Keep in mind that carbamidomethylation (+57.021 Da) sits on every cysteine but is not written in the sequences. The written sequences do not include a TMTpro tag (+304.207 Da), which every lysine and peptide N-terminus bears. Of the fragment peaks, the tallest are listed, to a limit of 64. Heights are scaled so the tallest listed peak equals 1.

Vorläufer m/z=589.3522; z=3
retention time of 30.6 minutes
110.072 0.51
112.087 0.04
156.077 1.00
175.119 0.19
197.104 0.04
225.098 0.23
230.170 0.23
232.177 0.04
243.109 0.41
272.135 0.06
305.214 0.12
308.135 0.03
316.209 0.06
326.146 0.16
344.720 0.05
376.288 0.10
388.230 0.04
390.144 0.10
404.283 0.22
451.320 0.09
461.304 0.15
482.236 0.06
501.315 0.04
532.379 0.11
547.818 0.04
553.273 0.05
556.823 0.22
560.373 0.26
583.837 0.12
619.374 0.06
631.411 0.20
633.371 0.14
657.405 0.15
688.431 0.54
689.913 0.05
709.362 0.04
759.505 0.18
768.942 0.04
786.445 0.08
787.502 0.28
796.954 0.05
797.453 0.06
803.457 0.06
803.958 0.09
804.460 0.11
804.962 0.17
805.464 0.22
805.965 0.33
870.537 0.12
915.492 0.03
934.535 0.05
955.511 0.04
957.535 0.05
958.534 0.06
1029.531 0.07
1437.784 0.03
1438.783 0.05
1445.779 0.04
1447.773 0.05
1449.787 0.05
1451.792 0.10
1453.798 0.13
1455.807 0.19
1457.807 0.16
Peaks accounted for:
175.119,y1 +R
388.230,y3 +VN
501.315,y4 +I
657.405,y6 +GV
786.445,y7 +E
915.492,y8 +E
1029.531,y9 +N
583.837,b5 2+
633.371,b6 2+ +V
689.913,b7 2+ +I
272.135,y2-NH3
112.087,R-NH3 immonium
305.214,whole tag
Assignment: KNEEGVIVNR - probable, 90%
Modifications: only the fixed ones; Mass error: +0.3 ppm; Bond coverage: 8 of 9; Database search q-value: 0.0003; Neutral mass: 1765.035 Da; Residues whose order the peaks leave open: V8-N9

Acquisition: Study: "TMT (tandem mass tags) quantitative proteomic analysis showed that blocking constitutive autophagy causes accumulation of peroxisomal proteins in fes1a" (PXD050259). The sample originates from Arabidopsis thaliana. Sample conditions: material: seedlings; medium: MS solid medium. Protease: trypsin. The fragmentation method was HCD, and the measurements were made on Q Exactive HF.